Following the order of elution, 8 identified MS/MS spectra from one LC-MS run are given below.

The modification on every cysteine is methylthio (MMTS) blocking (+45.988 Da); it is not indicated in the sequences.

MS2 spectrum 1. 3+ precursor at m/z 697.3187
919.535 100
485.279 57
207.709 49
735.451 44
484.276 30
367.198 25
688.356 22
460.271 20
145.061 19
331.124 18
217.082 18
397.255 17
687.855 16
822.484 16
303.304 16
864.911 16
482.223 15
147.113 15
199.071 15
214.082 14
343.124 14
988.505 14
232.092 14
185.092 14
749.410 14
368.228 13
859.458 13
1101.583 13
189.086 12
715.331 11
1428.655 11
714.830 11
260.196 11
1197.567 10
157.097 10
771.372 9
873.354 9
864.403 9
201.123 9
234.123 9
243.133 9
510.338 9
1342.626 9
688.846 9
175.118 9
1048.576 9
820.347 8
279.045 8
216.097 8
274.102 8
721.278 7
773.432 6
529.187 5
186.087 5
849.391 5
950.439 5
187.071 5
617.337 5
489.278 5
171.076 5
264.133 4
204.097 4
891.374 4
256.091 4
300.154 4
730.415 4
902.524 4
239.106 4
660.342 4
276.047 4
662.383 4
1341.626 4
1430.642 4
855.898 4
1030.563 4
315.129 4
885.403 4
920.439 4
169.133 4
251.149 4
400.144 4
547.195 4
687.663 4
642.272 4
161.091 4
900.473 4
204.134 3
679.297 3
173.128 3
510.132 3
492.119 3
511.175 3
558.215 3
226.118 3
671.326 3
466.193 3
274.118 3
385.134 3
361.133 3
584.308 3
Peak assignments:
145.061 → b2
147.113 → y1
204.097 → a3
214.082 → b3-H2O
232.092 → b3
256.091 → int(GSE-H2O)
260.196 → y2
274.102 → int(GSE)
300.154 → int(GEL)
331.124 → int(GSEG)
343.124 → b4-H2O
361.133 → b4
368.228 → y6++
397.255 → y3
400.144 → b5-H2O
460.271 → y8++
510.338 → y4
529.187 → b6-H2O
547.195 → b6
642.272 → b7-H2O
660.342 → int(PSPQLH)
714.830 → y13++
715.331 → y13++ 13C
735.451 → y6
771.372 → y14++
822.484 → y7
855.898 → y16-NH3++
864.403 → y16++
864.911 → y16++ 13C
873.354 → b10-H2O
891.374 → b10
919.535 → y8
1030.563 → y9-H2O
1048.576 → y9
1197.567 → y10
1341.626 → y12
1342.626 → y12 13C
1428.655 → y13
Candidates, best first:
1. SGSEGELSGSCEPSPQLHLK with an M+2 precursor | confident
From protein: ATPase family AAA domain-containing protein 5 (Atad5, Q4QY64)
Organism: Mus musculus

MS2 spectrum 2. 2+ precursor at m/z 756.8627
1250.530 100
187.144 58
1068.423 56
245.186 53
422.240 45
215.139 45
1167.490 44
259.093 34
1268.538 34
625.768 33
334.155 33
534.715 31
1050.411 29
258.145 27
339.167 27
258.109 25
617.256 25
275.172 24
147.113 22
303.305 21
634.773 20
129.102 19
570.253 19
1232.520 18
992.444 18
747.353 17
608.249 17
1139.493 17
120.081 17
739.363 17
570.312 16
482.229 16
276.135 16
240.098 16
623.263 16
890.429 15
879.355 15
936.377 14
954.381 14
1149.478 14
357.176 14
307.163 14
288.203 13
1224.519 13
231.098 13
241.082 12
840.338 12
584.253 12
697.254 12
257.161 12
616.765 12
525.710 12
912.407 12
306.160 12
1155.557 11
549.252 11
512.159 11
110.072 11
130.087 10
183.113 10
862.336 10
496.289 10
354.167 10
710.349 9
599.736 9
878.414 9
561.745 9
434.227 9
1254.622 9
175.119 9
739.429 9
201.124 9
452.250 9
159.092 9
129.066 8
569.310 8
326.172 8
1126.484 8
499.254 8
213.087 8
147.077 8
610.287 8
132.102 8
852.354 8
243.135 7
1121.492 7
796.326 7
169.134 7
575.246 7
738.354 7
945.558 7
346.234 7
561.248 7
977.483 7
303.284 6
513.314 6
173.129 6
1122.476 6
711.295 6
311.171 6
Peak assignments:
110.072 → imm H
132.102 → y1
231.098 → a2
241.082 → b2-H2O
245.186 → y2
259.093 → b2
346.234 → y3
354.167 → b3-H2O
525.710 → b9-H2O++
534.715 → b9++
575.246 → b10-H2O++
584.253 → b10++
625.768 → b11-H2O++
634.773 → b11++
711.295 → b6
840.338 → b7
936.377 → b8-H2O
954.381 → b8
1050.411 → b9-H2O
1068.423 → b9
1139.493 → a10
1149.478 → b10-H2O
1167.490 → b10
1250.530 → b11-H2O
1254.622 → y11
1268.538 → b11
Candidates, best first:
1. EEISDHENNVTIL | confident
From protein: Transcriptional regulator ATRX (Atrx, Q61687)
Organism: Mus musculus

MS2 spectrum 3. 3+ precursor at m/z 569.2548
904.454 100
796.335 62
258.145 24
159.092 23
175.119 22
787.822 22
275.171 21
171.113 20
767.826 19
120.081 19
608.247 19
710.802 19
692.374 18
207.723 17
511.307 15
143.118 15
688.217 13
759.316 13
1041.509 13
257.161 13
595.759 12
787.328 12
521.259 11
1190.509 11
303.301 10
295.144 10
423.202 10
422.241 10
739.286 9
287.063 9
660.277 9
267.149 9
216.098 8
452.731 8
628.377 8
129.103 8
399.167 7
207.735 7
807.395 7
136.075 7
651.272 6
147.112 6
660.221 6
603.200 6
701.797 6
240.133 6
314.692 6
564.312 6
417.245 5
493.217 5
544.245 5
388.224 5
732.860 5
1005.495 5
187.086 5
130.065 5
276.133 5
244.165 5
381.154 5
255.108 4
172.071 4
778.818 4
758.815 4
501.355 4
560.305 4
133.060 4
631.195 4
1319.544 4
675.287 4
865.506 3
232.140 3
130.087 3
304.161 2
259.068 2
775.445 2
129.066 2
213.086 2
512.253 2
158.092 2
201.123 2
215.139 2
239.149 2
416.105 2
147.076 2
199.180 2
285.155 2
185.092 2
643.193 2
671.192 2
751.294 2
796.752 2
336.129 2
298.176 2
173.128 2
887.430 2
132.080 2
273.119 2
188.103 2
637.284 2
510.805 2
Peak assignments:
120.081 → imm F
143.118 → a2
158.092 → y1-NH3
171.113 → b2
172.071 → int(GN)
175.119 → y1
185.092 → int(PD-CO)
188.103 → int(NT-CO)
213.086 → int(PD)
216.098 → int(NT)
255.108 → int(GNT-H2O)
257.161 → a3
259.068 → int(CH-CO)
267.149 → b3-H2O
273.119 → int(GNT)
276.133 → int(QF)
285.155 → b3
287.063 → int(CH)
304.161 → y2
416.105 → int(ECH)
417.245 → y3
452.731 → y7++
512.253 → y8-H2O++
521.259 → y8++
564.312 → y4
595.759 → y9++
651.272 → y10-H2O++
660.277 → y10++
692.374 → y5
701.797 → y11-H2O++
710.802 → y11++
758.815 → y12-H2O++
759.316 → y12-NH3++
767.826 → y12++
787.328 → y13-H2O++
787.822 → y13-NH3++
796.335 → y13++
807.395 → y6
887.430 → y7-NH3
904.454 → y7
1041.509 → y8
1190.509 → y9
1319.544 → y10
Candidates, best first:
1. LGNTECHPDQFLER with an M+1 precursor | confident
From protein: Protein TASOR (Tasor, Q69ZR9)
Organism: Mus musculus

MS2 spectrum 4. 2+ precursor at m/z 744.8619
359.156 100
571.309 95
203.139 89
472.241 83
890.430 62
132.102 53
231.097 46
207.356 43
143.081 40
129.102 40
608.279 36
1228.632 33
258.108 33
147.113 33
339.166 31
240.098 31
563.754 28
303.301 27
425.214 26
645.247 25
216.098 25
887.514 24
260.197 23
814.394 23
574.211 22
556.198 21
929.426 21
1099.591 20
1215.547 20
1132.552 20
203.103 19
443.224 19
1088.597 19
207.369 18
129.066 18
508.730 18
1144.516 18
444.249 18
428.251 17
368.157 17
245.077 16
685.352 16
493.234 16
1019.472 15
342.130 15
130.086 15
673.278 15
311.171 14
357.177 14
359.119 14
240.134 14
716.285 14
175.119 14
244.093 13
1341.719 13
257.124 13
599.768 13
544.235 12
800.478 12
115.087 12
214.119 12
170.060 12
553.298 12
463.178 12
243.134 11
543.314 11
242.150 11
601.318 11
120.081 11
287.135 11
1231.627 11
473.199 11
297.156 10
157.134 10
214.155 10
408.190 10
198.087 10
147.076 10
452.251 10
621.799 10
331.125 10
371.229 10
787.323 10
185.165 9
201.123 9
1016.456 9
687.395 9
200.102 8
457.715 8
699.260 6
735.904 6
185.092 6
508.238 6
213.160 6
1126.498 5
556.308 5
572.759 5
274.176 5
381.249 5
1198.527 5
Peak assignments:
132.102 → y1
203.103 → a2
203.139 → y2
214.119 → int(AAA)
231.097 → b2
274.176 → y3
287.135 → int(SQA)
331.125 → int(DSQ)
342.130 → b3-NH3
359.119 → int(NED)
359.156 → b3
444.249 → a4
472.241 → b4
543.314 → a5
553.298 → b5-H2O
571.309 → b5
685.352 → b6
814.394 → b7
929.426 → b8
1016.456 → b9
1126.498 → b10-H2O
1144.516 → b10
1198.527 → b11-NH3
1215.547 → b11
Candidates, best first:
1. TEQIVNEDSQAAAL | confident
From protein: Telomere-associated protein RIF1 (Rif1, Q6PR54)
Organism: Mus musculus

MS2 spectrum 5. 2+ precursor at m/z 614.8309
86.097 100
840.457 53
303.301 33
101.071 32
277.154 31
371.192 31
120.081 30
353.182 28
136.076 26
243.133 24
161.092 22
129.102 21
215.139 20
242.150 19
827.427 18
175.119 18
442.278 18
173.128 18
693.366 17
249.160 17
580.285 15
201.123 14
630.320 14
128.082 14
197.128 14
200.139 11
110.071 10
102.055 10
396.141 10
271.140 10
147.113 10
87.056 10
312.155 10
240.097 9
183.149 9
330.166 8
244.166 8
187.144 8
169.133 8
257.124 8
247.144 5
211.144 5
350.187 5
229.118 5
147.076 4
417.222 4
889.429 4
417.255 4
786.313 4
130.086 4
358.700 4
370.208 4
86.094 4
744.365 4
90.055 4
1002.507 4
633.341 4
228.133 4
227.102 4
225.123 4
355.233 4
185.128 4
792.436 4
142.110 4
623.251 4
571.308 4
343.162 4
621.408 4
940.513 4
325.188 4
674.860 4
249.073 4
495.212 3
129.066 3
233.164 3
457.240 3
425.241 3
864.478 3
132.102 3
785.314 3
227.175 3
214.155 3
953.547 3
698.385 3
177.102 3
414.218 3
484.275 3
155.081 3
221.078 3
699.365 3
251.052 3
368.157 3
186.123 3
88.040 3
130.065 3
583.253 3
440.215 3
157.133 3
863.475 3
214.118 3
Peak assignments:
86.097 → imm L/I
90.055 → y1
101.071 → imm Q
102.055 → imm E
161.092 → y2
215.139 → a2
225.123 → b2-H2O
243.133 → b2
271.140 → y3-H2O
312.155 → b3-H2O
330.166 → b3
370.208 → int(LQQ)
425.241 → b4-H2O
457.240 → int(SLQQ)
571.308 → b5
699.365 → b6
827.427 → b7
940.513 → b8
Candidates, best first:
1. LESLQQQLQAA | fairly confident
From protein: Nuclear mitotic apparatus protein 1 (Numa1, E9Q7G0)
Organism: Mus musculus

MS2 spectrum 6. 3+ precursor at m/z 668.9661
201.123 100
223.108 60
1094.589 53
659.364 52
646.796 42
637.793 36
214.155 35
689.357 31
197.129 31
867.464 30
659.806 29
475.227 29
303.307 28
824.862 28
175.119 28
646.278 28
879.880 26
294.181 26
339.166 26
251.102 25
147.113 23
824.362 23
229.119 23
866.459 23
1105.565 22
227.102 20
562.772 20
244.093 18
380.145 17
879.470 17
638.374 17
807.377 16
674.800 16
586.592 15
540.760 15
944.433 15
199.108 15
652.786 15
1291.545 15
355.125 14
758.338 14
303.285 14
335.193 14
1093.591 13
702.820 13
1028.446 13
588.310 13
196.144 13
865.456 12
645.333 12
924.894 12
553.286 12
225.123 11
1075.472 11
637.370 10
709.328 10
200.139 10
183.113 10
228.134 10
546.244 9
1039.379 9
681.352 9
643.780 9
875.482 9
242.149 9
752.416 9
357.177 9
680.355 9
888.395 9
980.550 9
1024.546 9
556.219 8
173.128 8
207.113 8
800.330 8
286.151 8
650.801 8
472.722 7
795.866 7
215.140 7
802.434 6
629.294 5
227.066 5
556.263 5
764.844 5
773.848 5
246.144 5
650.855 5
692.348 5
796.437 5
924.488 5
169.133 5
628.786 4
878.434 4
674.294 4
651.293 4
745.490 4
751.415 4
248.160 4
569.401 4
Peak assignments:
147.113 → y1
201.123 → a2
229.119 → b2
248.160 → y2
335.193 → y3
339.166 → b3-H2O
357.177 → b3
472.722 → y8++
646.278 → y11++
692.348 → y6
702.820 → y12++
758.338 → y13-NH3++
807.377 → y7
824.362 → y14++
824.862 → y14++ 13C
879.880 → y15-NH3++
888.395 → y15++
944.433 → y8
1075.472 → y9
1291.545 → y11
Candidates, best first:
1. DLQDQLSEMHDELDSTK with an M+1 precursor | confident
From protein: Cingulin-like protein 1 (Cgnl1, Q6AW69)
Organism: Mus musculus

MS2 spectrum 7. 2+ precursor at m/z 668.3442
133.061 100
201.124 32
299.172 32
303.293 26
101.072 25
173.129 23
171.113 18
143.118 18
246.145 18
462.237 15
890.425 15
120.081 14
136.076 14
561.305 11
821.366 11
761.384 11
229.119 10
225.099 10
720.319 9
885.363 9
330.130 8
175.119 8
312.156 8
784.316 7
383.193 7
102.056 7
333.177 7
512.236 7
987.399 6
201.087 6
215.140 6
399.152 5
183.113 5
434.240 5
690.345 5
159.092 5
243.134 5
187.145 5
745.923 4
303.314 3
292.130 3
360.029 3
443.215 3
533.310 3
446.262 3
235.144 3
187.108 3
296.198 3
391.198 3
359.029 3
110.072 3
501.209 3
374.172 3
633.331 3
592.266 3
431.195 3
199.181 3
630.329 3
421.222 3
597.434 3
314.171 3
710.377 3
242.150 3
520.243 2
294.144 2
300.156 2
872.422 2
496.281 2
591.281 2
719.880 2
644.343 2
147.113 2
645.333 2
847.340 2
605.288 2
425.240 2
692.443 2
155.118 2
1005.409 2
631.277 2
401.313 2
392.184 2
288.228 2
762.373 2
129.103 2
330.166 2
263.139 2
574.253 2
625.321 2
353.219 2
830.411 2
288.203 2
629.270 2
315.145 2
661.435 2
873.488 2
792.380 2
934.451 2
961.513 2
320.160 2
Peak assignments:
101.072 → imm Q
102.056 → imm E
133.061 → y1
136.076 → imm Y
143.118 → a2
171.113 → b2
173.129 → int(IS-CO)
183.113 → int(IS-H2O)
201.087 → int(EA)
201.124 → int(IS)
215.140 → int(EI-CO)
229.119 → y2-NH3
235.144 → int(YV-CO)
242.150 → int(LQ)
243.134 → int(EI)
246.145 → y2
263.139 → int(YV)
292.130 → int(QY)
299.172 → b3
300.156 → int(VEA)
312.156 → int(EIS-H2O)
314.171 → int(AEI)
330.130 → int(EAE)
330.166 → int(EIS)
333.177 → y3
374.172 → int(YVE-H2O)
391.198 → int(QYV)
392.184 → int(YVE)
434.240 → a4
443.215 → int(EAEI)
446.262 → y4
462.237 → b4
520.243 → int(QYVE)
533.310 → a5
561.305 → b5
690.345 → b6
761.384 → b7
872.422 → b8-H2O
890.425 → b8
Candidates, best first:
1. GLQYVEAEISIN | confident
From protein: F-box-like/WD repeat-containing protein TBL1X (Tbl1x, Q9QXE7)
Organism: Mus musculus

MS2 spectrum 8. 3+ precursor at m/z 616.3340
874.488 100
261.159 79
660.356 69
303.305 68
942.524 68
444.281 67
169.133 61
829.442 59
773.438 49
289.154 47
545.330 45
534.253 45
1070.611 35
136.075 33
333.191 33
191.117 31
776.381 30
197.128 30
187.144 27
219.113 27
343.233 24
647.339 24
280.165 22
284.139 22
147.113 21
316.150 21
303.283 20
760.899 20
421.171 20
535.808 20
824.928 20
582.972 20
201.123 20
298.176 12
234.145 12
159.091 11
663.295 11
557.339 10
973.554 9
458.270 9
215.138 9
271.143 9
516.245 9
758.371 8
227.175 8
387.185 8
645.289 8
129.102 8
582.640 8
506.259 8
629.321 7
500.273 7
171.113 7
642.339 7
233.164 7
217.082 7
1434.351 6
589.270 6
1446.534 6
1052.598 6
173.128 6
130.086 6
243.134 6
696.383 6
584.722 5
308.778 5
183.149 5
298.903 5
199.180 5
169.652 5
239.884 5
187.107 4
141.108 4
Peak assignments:
129.102 → y1-H2O
130.086 → y1-NH3
147.113 → y1
169.133 → int(PV-CO)
173.128 → int(VT-CO)
187.144 → int(TL-CO)
191.117 → a2
197.128 → int(PV)
199.180 → int(LI-CO)
201.123 → int(VT)
215.138 → int(TL)
217.082 → int(DT)
219.113 → b2
227.175 → int(LI)
234.145 → y2
243.134 → int(IE)
280.165 → int(PVT-H2O)
298.176 → int(PVT)
316.150 → int(SDL)
387.185 → int(ASDL)
421.171 → b4
444.281 → y4
506.259 → a5
516.245 → b5-H2O
534.253 → b5
535.808 → y10++
545.330 → y5
642.339 → y6-H2O
647.339 → b6
660.356 → y6
758.371 → b7-H2O
773.438 → y7
776.381 → b7
874.488 → y8
973.554 → y9
1052.598 → y10-H2O
1070.611 → y10
Candidates, best first:
1. FASDLIEPVTLDTPLSK with an M+1 precursor | confident
From protein: Telomere-associated protein RIF1 (Rif1, Q6PR54)
Organism: Mus musculus

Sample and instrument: This sample is of Mus musculus origin. For digestion, trypsin was used. Fragmentation by HCD.